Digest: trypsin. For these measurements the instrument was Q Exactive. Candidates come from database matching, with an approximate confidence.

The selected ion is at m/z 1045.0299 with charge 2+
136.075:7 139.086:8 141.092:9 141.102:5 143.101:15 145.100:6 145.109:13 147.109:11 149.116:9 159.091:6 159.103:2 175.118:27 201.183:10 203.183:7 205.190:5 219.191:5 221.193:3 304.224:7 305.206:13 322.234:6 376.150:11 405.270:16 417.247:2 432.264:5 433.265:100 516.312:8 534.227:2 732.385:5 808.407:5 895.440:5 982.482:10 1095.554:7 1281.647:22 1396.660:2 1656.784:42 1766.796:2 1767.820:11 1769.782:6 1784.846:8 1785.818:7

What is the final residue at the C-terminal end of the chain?
Arginine, written R.

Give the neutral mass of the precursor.
Neutral mass = 2 × (m/z − 1.00728) = 2088.045 Da.

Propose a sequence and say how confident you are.
(itraq8)-QPYDWLSYSEVIER (0.99)

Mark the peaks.
136.075 -> imm. Y, 159.091 -> imm. W, 175.118 -> y1, 376.150 -> int PYD, 405.270 -> a1, 417.247 -> y3, 433.265 -> b1, 516.312 -> y4, 732.385 -> y6, 808.407 -> b4, 895.440 -> y7, 982.482 -> y8, 1095.554 -> y9, 1281.647 -> y10, 1396.660 -> y11, 1656.784 -> y13

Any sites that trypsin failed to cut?
The peptide contains none.

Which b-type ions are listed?
b1 and b4.